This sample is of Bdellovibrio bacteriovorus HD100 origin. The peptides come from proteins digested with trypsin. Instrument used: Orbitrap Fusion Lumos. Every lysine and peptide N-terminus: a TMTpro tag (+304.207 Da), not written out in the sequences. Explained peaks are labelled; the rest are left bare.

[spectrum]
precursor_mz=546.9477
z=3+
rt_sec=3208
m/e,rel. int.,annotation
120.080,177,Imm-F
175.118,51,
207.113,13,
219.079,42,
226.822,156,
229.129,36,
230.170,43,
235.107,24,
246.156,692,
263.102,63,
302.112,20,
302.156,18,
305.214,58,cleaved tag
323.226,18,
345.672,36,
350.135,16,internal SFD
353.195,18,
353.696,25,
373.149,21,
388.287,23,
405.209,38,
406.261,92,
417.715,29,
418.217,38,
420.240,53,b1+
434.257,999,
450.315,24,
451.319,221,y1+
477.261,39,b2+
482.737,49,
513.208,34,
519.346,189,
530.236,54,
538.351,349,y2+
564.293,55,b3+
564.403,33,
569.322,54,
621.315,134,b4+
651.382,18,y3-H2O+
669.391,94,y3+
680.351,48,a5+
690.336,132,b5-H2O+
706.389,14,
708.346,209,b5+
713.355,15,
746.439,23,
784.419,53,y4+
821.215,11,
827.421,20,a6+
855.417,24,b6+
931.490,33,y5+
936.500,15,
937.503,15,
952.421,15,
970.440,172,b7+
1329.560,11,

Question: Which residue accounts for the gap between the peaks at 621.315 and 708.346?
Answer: The difference is 87.031, which corresponds to serine (S), residue mass 87.032.

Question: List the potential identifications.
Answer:
1. DGSGSFDMSK, probability 99%

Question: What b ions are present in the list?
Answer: b1, b2, b3, b4, b5, b6 and b7.

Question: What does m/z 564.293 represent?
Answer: m/z 564.293 is identified as b3+, representing the first 3 residues (DGS), charge 1+.